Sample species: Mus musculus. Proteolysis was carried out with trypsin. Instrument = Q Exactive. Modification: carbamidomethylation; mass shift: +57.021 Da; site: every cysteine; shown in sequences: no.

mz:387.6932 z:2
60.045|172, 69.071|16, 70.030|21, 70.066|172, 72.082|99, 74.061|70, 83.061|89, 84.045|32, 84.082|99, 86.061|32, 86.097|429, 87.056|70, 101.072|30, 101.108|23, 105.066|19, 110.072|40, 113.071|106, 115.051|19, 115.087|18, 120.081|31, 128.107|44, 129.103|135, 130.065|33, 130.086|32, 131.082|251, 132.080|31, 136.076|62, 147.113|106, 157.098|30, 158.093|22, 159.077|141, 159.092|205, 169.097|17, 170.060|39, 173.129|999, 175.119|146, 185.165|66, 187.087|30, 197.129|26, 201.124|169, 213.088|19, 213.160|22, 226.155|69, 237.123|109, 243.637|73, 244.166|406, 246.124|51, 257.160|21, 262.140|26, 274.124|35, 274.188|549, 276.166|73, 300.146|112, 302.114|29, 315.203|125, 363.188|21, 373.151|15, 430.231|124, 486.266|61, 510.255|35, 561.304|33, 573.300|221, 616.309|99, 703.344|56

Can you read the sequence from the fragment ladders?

Precursor m/z = 387.6932, charge = 2+, neutral mass = 773.372 Da.

We read the y series from the C-terminus, starting from water plus a proton (19.018):
y1 147.113: +128.095 = K
y2 244.166: +97.053 = P
y3 315.203: +71.037 = A
y4 430.231: +115.028 = D
y5 616.309: +186.078 = W
y6 703.344: +87.035 = S
From the last y ion to the intact peptide (MH+): 71.04 = A

matched_peptide = ASWDAPK; calculated_mass = 773.371 Da.

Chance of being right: 99%
What each peak is: {"Imm-S": 60.045, "Imm-P": 70.066, "Imm-K-17": 84.082, "Imm-K": 101.108, "y1-18": 129.103, "y1-17": 130.086, "a2": 131.082, "y1": 147.113, "b2": 159.077, "Imm-W": 159.092, "y2-18": 226.155, "y2": 244.166, "y5-17^2+": 300.146, "y3": 315.203, "WDA internal": 373.151, "y4": 430.231, "y5": 616.309, "y6": 703.344}